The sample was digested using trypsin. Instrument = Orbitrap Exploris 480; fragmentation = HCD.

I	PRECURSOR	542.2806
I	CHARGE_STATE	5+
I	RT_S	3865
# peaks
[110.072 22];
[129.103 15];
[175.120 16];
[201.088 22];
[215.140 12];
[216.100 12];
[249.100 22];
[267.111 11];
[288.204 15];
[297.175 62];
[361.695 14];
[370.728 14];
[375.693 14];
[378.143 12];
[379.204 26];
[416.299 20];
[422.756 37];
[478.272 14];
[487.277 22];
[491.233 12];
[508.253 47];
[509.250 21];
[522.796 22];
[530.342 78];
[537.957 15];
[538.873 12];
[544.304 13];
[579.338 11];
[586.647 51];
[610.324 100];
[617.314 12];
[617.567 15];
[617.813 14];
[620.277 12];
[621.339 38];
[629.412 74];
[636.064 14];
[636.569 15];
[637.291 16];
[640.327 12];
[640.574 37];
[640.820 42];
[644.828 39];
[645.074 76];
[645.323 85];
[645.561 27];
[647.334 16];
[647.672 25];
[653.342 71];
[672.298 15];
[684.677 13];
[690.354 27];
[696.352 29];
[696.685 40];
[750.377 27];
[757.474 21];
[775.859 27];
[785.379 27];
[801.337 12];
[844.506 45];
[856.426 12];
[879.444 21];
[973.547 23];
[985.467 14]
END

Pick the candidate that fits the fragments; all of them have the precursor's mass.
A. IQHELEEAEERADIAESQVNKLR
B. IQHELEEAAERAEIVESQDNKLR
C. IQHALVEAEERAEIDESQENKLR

Answer: A (IQHELEEAEERADIAESQVNKLR).

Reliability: near certain
Identified fragments:
175.12	y1
288.20	y2
416.30	y3
530.34	y4
629.41	y5
757.47	y6
844.51	y7
422.76	y7(2+)
973.55	y8
487.28	y8(2+)
522.80	y9(2+)
579.34	y10(2+)
586.65	y15(3+)
610.32	y16(3+)
653.34	y17(3+)
696.35	y18(3+)
508.25	b4
621.34	b5
750.38	b6
375.69	b6(2+)
775.86	b13(2+)
370.73	y6-17(2+)
478.27	y8-18(2+)
538.87	prec-17(5+)
201.09	internal EA
216.10	internal SQ
249.10	internal HE-18
267.11	internal HE
110.07	imm(H)
696.69	y18(3+) isotope